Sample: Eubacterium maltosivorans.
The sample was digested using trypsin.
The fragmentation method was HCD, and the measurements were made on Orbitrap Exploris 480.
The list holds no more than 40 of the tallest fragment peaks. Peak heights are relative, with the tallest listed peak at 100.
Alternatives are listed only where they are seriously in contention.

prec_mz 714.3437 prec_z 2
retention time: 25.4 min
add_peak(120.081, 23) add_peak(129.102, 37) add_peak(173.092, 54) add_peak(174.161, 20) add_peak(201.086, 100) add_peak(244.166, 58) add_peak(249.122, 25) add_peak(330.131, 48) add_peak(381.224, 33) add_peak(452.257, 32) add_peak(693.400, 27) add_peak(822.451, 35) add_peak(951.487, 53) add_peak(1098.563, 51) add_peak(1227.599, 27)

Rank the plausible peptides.
1. AEEFEEQIAHPK (prob. 99%)

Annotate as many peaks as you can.
120.081 (F immonium); 129.102 (y1-H2O); 173.092 (a2); 201.086 (b2); 244.166 (y2); 330.131 (b3); 381.224 (y3); 452.257 (y4); 693.400 (y6); 822.451 (y7); 951.487 (y8); 1098.563 (y9); 1227.599 (y10)

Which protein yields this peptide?
Dihydrodipicolinate reductase (CPZ25_000470, A0A4P9C3A1), residues 185 to 196.

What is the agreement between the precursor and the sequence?
From the calculated m/z, 714.3437, an error of 0.0 ppm follows.

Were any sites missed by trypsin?
None present.